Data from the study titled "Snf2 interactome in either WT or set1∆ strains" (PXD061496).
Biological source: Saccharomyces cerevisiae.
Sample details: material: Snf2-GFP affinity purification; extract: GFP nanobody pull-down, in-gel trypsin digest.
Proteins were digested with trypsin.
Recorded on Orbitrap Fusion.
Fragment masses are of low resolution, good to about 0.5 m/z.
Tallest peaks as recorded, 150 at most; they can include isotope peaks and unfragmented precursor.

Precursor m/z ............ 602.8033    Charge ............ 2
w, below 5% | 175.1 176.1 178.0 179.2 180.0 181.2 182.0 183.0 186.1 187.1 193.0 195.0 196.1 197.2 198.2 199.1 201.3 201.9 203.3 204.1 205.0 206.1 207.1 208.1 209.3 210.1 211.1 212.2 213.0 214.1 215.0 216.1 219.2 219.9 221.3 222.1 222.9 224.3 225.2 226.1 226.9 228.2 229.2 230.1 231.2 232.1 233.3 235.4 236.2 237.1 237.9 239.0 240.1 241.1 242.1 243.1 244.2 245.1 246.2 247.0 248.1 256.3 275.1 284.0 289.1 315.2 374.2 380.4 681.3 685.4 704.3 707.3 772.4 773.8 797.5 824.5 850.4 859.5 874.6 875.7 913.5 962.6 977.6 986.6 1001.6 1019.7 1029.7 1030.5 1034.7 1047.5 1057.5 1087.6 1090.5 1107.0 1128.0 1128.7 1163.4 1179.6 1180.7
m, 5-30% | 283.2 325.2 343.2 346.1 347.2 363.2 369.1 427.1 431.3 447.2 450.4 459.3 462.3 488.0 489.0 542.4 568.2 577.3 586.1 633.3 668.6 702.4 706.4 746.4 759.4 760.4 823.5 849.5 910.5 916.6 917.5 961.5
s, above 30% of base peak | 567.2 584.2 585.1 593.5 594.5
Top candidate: [Carbamidomethyl]-AC[Carbamidomethyl]GIIISEER (70%)
Observed mass: 1203.592 Da
Annotated peaks: {"593.5": "precursor-H2O++", "459.3": "b4", "746.4": "y6", "916.6": "y8", "633.3": "y5", "431.3": "a4", "346.1": "b3", "917.5": "y8 13C", "685.4": "b6", "289.1": "b2", "772.4": "b7", "859.5": "y7", "1030.5": "b9"}